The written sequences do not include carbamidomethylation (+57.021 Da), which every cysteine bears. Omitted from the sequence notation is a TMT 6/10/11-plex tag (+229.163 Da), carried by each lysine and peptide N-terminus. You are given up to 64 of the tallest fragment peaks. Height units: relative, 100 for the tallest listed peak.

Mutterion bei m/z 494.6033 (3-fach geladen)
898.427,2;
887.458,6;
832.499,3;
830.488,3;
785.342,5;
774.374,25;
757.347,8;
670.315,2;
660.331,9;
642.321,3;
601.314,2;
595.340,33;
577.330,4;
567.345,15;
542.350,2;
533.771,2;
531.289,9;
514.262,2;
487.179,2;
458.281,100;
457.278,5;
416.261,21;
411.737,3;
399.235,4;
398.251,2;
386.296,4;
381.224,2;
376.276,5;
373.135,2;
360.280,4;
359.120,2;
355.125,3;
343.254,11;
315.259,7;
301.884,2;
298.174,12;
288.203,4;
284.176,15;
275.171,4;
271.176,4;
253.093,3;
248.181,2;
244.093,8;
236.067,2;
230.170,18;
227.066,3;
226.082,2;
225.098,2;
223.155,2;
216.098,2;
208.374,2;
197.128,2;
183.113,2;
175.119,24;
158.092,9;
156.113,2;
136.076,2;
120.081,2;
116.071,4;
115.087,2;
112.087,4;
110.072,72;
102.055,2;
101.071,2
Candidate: IDHLNEDQLR
How sure: secure
Molecular formula: C60[13C]4H105N18[15N]O21
Calculated monoisotopic mass: 1480.7837 Da
Precursor error: +2.9 ppm
Matched intensity: 84%
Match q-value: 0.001
From protein: Troponin T, cardiac muscle (Tnnt2, P50752)
Residues: 234-243
Observed mass: 1480.788 Da
Peptide ends: one end was not made by the enzyme
Explained peaks:
| m/z | ion |
|---|---|
| 101.07 | imm(Q) |
| 102.06 | imm(E) |
| 110.07 | imm(H) |
| 112.09 | imm(R-NH3) |
| 158.09 | y1-NH3 |
| 175.12 | y1 |
| 216.10 | NE-CO internal |
| 225.10 | DH-CO internal |
| 226.08 | NE-H2O internal |
| 230.17 | cleaved tag |
| 244.09 | NE internal |
| 253.09 | DH internal |
| 271.18 | y2-NH3 |
| 288.20 | y2 |
| 298.17 | b3^2+ |
| 315.26 | a1 |
| 343.25 | b1 |
| 355.13 | EDQ-H2O internal |
| 359.12 | NED internal |
| 373.14 | EDQ internal |
| 398.25 | y3-H2O |
| 399.24 | y3-NH3 |
| 411.74 | b5^2+ |
| 416.26 | y3 |
| 458.28 | b2 |
| 487.18 | NEDQ internal |
| 514.26 | y4-NH3 |
| 531.29 | y4 |
| 533.77 | b7^2+ |
| 567.35 | a3 |
| 577.33 | b3-H2O |
| 595.34 | b3 |
| 642.32 | y5-H2O |
| 660.33 | y5 |
| 757.35 | y6-NH3 |
| 774.37 | y6 |
| 887.46 | y7 |

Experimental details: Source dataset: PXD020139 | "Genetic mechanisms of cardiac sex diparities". Organism of origin: Mus musculus. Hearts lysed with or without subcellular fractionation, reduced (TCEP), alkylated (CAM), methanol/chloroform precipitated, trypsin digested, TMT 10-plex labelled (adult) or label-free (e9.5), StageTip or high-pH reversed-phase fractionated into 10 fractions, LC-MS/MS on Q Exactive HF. Sample conditions: material: heart; mixed conditions: sexes and strains or genotypes in one TMT set; fraction: 3. Digested with trypsin. The measurements used Q Exactive HF as the mass spectrometer and HCD for fragmentation.